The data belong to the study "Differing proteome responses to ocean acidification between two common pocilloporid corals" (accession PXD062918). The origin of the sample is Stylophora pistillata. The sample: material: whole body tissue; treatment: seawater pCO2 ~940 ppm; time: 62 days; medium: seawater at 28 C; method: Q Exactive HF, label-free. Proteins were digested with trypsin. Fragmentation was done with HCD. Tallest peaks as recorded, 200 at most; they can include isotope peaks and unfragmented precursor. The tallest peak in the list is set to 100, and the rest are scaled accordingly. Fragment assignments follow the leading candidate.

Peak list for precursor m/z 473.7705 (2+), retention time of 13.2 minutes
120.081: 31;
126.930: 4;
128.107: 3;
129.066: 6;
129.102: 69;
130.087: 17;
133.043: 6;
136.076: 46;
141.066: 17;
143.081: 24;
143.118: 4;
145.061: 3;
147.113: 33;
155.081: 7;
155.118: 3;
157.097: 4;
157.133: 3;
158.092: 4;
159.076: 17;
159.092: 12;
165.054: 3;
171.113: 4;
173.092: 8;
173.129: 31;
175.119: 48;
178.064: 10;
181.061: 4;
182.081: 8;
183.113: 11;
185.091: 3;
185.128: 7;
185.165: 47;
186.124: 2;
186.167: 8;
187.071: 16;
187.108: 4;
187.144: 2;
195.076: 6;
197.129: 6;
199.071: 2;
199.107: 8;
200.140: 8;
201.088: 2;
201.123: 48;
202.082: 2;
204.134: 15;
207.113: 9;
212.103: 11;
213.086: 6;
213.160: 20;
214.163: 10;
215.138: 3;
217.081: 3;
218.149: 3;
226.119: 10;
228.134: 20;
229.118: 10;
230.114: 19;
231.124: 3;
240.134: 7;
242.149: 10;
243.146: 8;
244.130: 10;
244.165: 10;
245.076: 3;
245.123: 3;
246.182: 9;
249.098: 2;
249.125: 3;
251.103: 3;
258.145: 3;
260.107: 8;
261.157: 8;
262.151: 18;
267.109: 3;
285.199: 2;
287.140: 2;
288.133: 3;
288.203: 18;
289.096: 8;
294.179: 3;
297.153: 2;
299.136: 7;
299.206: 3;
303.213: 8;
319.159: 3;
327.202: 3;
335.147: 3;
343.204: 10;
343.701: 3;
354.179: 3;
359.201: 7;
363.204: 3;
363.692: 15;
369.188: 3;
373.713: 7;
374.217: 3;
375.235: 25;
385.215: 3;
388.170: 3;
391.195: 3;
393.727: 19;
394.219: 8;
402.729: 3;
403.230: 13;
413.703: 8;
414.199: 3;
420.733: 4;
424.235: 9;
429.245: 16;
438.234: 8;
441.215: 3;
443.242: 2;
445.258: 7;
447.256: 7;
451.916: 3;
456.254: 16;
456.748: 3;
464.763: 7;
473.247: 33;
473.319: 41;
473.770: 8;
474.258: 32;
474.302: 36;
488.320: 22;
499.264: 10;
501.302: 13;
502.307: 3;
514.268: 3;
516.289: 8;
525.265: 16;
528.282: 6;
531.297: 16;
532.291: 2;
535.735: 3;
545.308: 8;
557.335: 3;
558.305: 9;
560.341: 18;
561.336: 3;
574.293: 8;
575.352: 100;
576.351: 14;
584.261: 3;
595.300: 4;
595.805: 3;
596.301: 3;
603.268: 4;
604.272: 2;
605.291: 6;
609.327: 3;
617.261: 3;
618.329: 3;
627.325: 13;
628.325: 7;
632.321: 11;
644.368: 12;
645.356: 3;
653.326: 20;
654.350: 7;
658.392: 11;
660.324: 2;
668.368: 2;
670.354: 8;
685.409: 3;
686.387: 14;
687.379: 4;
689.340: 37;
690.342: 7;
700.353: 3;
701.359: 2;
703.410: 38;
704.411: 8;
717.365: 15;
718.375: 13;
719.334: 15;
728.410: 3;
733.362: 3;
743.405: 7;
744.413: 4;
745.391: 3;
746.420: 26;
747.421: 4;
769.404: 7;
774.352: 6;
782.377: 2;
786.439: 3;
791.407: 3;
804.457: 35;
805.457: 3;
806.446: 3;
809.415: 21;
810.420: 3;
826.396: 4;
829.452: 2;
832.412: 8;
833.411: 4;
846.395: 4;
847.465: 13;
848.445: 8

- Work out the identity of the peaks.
  143.081 → b2
158.092 → y1-NH3
175.119 → y1
226.119 → b3-H2O
244.130 → b3
245.123 → y2-NH3
262.151 → y2
343.204 → y6-H2O 2+
354.179 → b4-H2O
375.235 → y3
393.727 → y7-H2O 2+
394.219 → y7-NH3 2+
402.729 → y7 2+
429.245 → y8-H2O 2+
464.763 → prec-H2O 2+
473.770 → prec 2+
488.320 → y4
557.335 → y5-H2O
575.352 → y5
576.351 → y5 isotope
668.368 → b7-NH3
686.387 → y6-NH3
703.410 → y6
704.411 → y6 isotope
804.457 → y7
805.457 → y7 isotope

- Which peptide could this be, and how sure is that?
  {"AATQSIISR": 0.99}
Further peaks fit a co-eluting peptide: RLNDQM(+15.99)IQVER (3+, m/z 473.25): y3 403.230, b4 499.264, b5 627.325, b6 774.352, y6 791.407